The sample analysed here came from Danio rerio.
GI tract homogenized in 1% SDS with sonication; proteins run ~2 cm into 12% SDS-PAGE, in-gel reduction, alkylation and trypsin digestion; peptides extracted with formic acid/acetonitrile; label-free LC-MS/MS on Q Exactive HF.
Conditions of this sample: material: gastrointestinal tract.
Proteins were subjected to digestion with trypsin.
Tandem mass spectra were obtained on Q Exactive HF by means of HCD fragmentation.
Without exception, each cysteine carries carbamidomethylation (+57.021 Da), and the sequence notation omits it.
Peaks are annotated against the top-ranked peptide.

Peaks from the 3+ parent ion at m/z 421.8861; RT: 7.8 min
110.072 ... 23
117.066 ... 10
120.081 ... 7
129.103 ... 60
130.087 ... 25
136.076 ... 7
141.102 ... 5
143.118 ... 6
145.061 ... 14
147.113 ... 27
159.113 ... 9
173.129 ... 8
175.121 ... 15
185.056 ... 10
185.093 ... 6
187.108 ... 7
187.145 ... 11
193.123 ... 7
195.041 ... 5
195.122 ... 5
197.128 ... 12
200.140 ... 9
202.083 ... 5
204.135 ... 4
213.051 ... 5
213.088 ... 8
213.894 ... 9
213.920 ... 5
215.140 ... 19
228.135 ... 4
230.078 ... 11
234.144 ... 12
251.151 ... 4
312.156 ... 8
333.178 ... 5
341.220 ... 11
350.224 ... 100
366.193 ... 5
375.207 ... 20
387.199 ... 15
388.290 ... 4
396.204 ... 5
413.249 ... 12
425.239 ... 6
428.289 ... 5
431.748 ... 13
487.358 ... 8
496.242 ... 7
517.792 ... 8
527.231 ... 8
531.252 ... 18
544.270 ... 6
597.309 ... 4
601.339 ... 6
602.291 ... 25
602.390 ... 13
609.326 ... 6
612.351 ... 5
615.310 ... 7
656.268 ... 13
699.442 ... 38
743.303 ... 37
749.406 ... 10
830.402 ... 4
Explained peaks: 147.113 y1 +K; 234.144 y2 +S; 612.351 y5 +QHL; 749.406 y6 +H; 375.207 y6^2; 431.748 y7^2 +I; 517.792 y9^2 +AT; 230.078 b2 +DN; 129.103 y1-H2O; 130.087 y1-NH3; 213.051 b2-NH3; 202.083 a2; 110.072 immonium H
Proposed sequence: DNATIHQHLSK 99%
Molecular formula: C53H86N18O18
Calculated monoisotopic mass: 1262.6367 Da
Mass error: -0.2 ppm
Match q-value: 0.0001
From protein: Lipid droplet-associated hydrolase (ldah, B3DII8)
Organism: Danio rerio
Order not fixed by the main ion series: D1-N2, A3-T4, Q7-L9